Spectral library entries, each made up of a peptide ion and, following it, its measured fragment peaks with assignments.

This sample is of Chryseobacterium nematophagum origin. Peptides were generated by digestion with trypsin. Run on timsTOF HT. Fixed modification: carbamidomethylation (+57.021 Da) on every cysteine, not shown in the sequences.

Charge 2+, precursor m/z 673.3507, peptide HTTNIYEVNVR
239.111,"2" b2
398.207,"1"
454.201,"2" b4
487.302,"2" y4
521.289,"1"
539.296,"1"
566.283,"4"
616.337,"2"
616.344,"1" y5
642.331,"3"
655.344,"2"
664.324,"3"
664.344,"19" precursor-H2O++
668.664,"1"
779.406,"10" y6
813.410,"1"
892.488,"1" y7
893.495,"1" y7 isotope
948.513,"5"
1005.541,"4"
1006.524,"7" y8
1006.540,"4"
1072.509,"1" b9
1077.557,"5"
1089.558,"1"
1089.577,"1" y9-H2O
1091.545,"1"
1107.562,"3"
1107.583,"8" y9
1108.602,"2"
1135.581,"1"
1208.632,"9" y10
1219.594,"1"
1231.662,"3"
1291.636,"1"
1300.686,"2"
1309.661,"4"
1328.691,"8"
1345.688,"100" precursor
1346.725,"4"
1347.622,"3"
1347.753,"2"
Confidence: 99%

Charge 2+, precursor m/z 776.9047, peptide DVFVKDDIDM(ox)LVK
362.171,"8" b3
461.241,"2" b4
621.326,"2" y5
637.352,"1"
670.416,"1" y6-CH4SO
704.368,"2" b6
705.357,"1"
734.304,"1"
734.410,"2" y6
737.390,"1"
744.903,"11" precursor-CH4SO++
767.890,"2" precursor-H2O++
768.903,"1"
769.394,"1"
819.394,"2" b7
848.457,"1"
849.433,"2" y7
900.467,"3" y8-CH4SO
946.455,"1" y8-H2O
964.467,"8" y8
980.434,"2"
1028.561,"3" y9-CH4SO
1047.503,"3" b9
1092.565,"11" y9
1191.628,"3" y10
1191.638,"4"
1194.534,"3" b10
1194.661,"1"
1207.537,"1"
1274.701,"3" y11-CH4SO
1307.633,"1" b11
1338.697,"12" y11
1373.763,"1" y12-CH4SO
1437.773,"4" y12
1446.762,"1"
1489.810,"11"
1535.789,"4"
1552.797,"100" precursor
1554.891,"1"
Confidence: 99%

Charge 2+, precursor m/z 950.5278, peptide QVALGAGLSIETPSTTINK
299.170,"8" b3
341.185,"5"
370.209,"4"
371.172,"5"
374.242,"4" y3
384.261,"3" a4
395.230,"4" b4-NH3
412.255,"7" b4
449.206,"4"
452.252,"6" b5-NH3
473.210,"3"
475.287,"8" y4
523.288,"8" b6-NH3
540.313,"8" b6
571.258,"3"
580.307,"9" b7-NH3
580.325,"4"
591.258,"4"
597.338,"6" b7
611.348,"2"
664.372,"3"
666.376,"3"
682.426,"7" a8
692.409,"4" b8-H2O
693.397,"7" b8-NH3
697.349,"5"
710.422,"16" b8
739.439,"3"
756.380,"4"
760.421,"25" y7
762.415,"4"
779.429,"3" b9-H2O
780.353,"3"
797.451,"7" b9
823.415,"2"
827.441,"3"
836.461,"9"
836.890,"3"
837.949,"3"
860.439,"6"
861.465,"14" y8
874.512,"4"
875.496,"4"
892.522,"4" b10-H2O
893.435,"3"
903.439,"3"
919.438,"4"
939.419,"7"
940.946,"9"
941.489,"5"
942.998,"2"
957.465,"6"
960.471,"3"
990.515,"14" y9
1026.484,"2"
1027.487,"3"
1038.590,"3"
1039.567,"5" b11
1072.508,"3"
1103.599,"7" y10
1122.609,"3" b12-H2O
1139.587,"3"
1140.627,"6" b12
1148.567,"3"
1190.627,"17" y11
1191.652,"5"
1303.704,"4" y12
1360.729,"11" y13
1420.696,"3"
1431.780,"3" y14
1455.724,"3"
1488.795,"12" y15
1507.702,"4"
1525.809,"3"
1538.742,"6"
1540.718,"4"
1601.865,"6" y16
1601.894,"6"
1618.788,"8"
1621.881,"3" b17-H2O
1646.763,"3"
1671.911,"20"
1705.855,"2"
1786.895,"2"
1803.873,"4"
1827.962,"3"
1839.902,"4"
1854.947,"3"
1864.002,"7"
1865.897,"3"
1879.948,"4"
1882.033,"38"
1883.912,"8"
1884.040,"11"
1898.716,"3"
1898.885,"100"
1898.968,"42"
1899.925,"100"
1900.758,"6"
1901.037,"46"
Confidence: 99%

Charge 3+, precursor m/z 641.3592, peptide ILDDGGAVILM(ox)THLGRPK
235.118,"7"
253.129,"6"
339.168,"8"
409.207,"5"
416.143,"5"
457.290,"8" y4
459.230,"4"
486.232,"8"
487.217,"8"
515.212,"6"
553.289,"8"
560.280,"5"
561.306,"15"
589.983,"5"
591.348,"9" y10++
595.659,"4"
599.291,"9"
622.363,"6"
627.323,"4"
635.319,"5"
635.675,"4" precursor-NH3+++
650.323,"7"
652.295,"5"
652.347,"4"
658.833,"4"
672.317,"10"
676.401,"4" y12++
690.377,"4"
701.916,"6"
717.394,"4"
723.410,"5"
723.415,"16"
730.405,"4"
733.919,"6"
741.374,"9" b8
741.394,"5"
785.922,"5"
800.409,"10"
802.371,"6"
803.384,"5"
808.483,"9" y7
817.344,"5"
831.424,"11"
836.446,"4" b9-H2O
848.465,"6"
862.424,"5"
868.473,"7"
889.453,"6"
909.517,"7"
1003.589,"6"
1011.497,"9"
1012.493,"20"
1068.605,"19" y9
1085.467,"5"
1118.522,"5"
1121.604,"8"
1122.610,"16"
1135.520,"4"
1143.557,"7"
1198.590,"12"
1249.599,"6"
1251.703,"8"
1254.577,"11"
1254.640,"5"
1262.606,"7"
1280.616,"9"
1286.631,"11"
1376.669,"5"
1387.621,"4"
1408.806,"12" y13
1427.708,"5"
1434.697,"10"
1465.841,"20" y14
1465.857,"9"
1489.717,"7"
1505.722,"12"
1512.780,"7"
1540.750,"4"
1577.728,"6"
1580.857,"35" y15
1631.889,"29" y16-CH4SO
1652.787,"14"
1652.792,"12"
1663.842,"6"
1668.882,"13"
1677.879,"11" y16-H2O
1689.869,"5"
1695.884,"85" y16
1697.856,"9"
1707.921,"27"
1722.815,"8"
1808.975,"39" y17
1820.901,"16"
1876.847,"12"
1902.006,"9"
1904.898,"6"
1921.010,"100"
1921.877,"19"
1921.946,"30"
1923.679,"4"
Confidence: 99%